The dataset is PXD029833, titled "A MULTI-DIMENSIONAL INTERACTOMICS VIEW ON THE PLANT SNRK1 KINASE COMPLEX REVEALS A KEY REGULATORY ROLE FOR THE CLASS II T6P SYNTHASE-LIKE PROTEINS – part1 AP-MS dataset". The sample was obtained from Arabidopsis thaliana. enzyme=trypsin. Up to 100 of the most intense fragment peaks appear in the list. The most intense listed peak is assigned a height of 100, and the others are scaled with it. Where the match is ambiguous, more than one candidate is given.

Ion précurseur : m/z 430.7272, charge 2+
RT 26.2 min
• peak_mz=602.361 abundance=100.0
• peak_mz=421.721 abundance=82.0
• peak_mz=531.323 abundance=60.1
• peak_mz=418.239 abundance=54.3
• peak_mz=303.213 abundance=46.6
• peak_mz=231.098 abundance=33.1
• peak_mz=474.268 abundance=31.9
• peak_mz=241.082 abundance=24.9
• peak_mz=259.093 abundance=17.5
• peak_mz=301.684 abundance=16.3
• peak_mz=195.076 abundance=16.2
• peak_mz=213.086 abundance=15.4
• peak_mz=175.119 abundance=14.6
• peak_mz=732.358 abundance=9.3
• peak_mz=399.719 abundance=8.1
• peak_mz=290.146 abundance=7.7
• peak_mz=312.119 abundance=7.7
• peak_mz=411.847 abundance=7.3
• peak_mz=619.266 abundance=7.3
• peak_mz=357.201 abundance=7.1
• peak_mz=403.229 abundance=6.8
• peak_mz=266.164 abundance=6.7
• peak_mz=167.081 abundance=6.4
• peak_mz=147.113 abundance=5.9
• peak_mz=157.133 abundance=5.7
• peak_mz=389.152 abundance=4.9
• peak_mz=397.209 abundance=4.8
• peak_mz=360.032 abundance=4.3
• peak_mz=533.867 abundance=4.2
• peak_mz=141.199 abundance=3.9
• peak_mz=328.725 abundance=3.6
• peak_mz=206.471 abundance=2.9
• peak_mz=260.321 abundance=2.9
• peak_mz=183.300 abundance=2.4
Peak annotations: 147.113: y1 +K, 303.213: y2 +R, 418.239: y3 +D, 531.323: y4 +L, 266.164: y4²⁺, 602.361: y5 +A, 301.684: y5²⁺, 259.093: b2 +EE, 357.201: y6-H2O²⁺, 241.082: b2-H2O, 312.119: b3-H2O, 231.098: a2, 421.721: precursor-H2O²⁺
Proposed peptides:
1. EEALDRK (confidence 0.95)
Precursor mass error: -0.1 ppm
Explained intensity: 73%
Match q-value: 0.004
Neutral mass: 859.440 Da
Order not fixed by the main ion series: none